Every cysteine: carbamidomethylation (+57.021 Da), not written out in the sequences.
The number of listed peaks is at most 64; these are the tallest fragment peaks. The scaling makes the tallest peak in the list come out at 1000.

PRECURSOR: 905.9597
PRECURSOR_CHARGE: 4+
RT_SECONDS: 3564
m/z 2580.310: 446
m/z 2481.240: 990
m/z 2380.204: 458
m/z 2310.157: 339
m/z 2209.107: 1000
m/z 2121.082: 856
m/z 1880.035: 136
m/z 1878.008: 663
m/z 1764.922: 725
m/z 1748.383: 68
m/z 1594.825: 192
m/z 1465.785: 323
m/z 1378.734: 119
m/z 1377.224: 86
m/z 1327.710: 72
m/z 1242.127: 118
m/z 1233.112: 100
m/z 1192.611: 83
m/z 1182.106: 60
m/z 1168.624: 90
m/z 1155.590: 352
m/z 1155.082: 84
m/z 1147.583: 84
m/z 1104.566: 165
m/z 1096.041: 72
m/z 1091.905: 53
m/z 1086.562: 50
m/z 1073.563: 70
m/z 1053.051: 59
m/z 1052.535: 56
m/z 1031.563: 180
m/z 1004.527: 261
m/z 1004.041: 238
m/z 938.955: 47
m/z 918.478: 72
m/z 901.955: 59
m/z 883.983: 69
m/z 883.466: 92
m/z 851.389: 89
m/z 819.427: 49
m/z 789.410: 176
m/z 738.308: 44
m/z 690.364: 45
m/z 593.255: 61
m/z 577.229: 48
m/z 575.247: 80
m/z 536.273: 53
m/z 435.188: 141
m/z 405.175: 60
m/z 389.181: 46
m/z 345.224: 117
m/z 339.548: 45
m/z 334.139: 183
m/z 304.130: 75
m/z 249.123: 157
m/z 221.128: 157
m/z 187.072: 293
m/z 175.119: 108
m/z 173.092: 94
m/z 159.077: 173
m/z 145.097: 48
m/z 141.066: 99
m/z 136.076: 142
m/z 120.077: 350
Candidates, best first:
- GEFTGTYITAVTATSNEIK[Acetyl]ESPLHGTQNTINKR | likely
Precursor neutral mass: 3619.810 Da
Ions assigned: [(2481.240, "y22"), (2121.082, "y18"), (1764.922, "y15"), (1878.008, "y16"), (2380.204, "y21"), (2580.310, "y23"), (1465.785, "y13"), (187.072, "b2"), (1004.041, "y17++"), (1594.825, "y14"), (334.139, "b3"), (1031.563, "y9"), (789.410, "y14-NH3++"), (159.077, "a2"), (1104.566, "y19++"), (221.128, "int FT-CO"), (249.123, "int FT"), (136.076, "immonium Y"), (435.188, "b4"), (1378.734, "y12"), (175.119, "y1"), (173.092, "int TA"), (1168.624, "y10"), (851.389, "b8-H2O"), (1155.082, "y20++"), (575.247, "b6-H2O"), (1096.041, "y19-NH3++"), (593.255, "b6"), (1182.106, "y21-NH3++"), (1052.535, "y18-NH3++"), (145.097, "int TA-CO"), (738.308, "b7-H2O")]

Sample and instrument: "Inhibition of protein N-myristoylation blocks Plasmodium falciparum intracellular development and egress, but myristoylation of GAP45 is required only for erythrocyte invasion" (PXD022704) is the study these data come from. Origin (species): Plasmodium falciparum 3D7. The sample: strain: 3D7; material: schizont-stage parasites (saponin-lysed infected erythrocytes); treatment: vehicle (DMSO); time: 11 hours labelling, 34 to 45 hours post-invasion; medium: RPMI 1640 with Albumax II; extract: YnMyr-labelled proteins, neutravidin enriched. Enzyme used for proteolysis: trypsin. MS instrument: Q Exactive.